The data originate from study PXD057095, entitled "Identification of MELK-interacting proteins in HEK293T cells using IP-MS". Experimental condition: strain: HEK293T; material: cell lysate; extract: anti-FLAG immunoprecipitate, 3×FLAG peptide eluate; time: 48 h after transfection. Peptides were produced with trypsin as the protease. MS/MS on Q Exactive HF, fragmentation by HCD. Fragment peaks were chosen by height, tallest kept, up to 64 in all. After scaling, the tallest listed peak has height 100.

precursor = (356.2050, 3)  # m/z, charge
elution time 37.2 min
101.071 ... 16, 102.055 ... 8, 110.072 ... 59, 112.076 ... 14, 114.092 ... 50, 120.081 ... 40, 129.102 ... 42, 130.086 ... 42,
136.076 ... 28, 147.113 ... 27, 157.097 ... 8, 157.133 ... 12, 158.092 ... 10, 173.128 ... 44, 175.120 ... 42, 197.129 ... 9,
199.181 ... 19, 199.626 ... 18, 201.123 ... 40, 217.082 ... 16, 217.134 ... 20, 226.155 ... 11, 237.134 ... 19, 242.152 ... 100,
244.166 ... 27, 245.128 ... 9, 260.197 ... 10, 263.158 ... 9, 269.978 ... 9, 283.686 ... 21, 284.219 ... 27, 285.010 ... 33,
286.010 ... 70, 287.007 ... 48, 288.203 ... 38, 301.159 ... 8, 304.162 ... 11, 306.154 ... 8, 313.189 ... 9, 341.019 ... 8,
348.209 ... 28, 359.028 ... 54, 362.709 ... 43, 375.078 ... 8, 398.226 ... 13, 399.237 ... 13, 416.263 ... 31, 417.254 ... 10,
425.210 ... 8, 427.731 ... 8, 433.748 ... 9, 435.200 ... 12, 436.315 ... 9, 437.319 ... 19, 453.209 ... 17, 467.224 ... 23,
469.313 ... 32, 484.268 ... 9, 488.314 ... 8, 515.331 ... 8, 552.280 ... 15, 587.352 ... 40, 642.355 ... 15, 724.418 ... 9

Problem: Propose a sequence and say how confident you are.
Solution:
1. VHSEVVQIR (99%)

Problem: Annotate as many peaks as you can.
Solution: {"101.071": "immonium Q", "102.055": "immonium E", "110.072": "immonium H", "158.092": "y1-NH3", "175.120": "y1", "237.134": "b2", "288.203": "y2", "306.154": "b3-H2O", "399.237": "y3-NH3", "416.263": "y3", "435.200": "b4-H2O", "453.209": "b4", "484.268": "y8^2", "515.331": "y4", "552.280": "b5"}

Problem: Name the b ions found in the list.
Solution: b2, b4 and b5.

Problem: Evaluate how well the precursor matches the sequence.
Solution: m/z calculated: 356.2050. Resulting error: +0.1 ppm.

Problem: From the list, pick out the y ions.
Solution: y1, y2, y3, y4 and y8.